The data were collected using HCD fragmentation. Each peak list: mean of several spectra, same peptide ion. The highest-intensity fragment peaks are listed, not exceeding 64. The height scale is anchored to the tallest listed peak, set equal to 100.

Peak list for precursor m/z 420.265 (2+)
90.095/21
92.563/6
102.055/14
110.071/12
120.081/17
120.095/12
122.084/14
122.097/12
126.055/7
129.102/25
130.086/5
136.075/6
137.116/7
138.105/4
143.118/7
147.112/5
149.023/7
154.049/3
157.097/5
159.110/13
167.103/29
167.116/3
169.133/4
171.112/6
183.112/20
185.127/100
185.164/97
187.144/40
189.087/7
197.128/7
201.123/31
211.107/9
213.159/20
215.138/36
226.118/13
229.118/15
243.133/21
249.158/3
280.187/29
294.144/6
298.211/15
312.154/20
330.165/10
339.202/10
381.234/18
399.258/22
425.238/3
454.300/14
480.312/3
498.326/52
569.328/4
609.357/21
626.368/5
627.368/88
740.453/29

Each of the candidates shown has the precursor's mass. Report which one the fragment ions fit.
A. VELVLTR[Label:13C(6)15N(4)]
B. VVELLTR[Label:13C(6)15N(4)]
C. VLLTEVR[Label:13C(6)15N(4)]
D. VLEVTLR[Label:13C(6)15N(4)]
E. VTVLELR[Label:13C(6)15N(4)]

Select D (VLEVTLR[Label:13C(6)15N(4)]).

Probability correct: 0.99
Identified fragments:
- 102.055: Imm-E
- 167.116: y1-18
- 183.112: internal-VT-18
- 185.127: y1
- 185.164: a2
- 187.144: internal-TL-28
- 197.128: internal-TL-18
- 201.123: internal-VT
- 211.107: internal-EV-18
- 213.159: b2
- 215.138: internal-TL
- 229.118: internal-EV
- 243.133: internal-LE
- 298.211: y2
- 312.154: internal-EVT-18
- 330.165: internal-EVT
- 399.258: y3
- 480.312: y4-18
- 498.326: y4
- 609.357: y5-18
- 627.368: y5
- 740.453: y6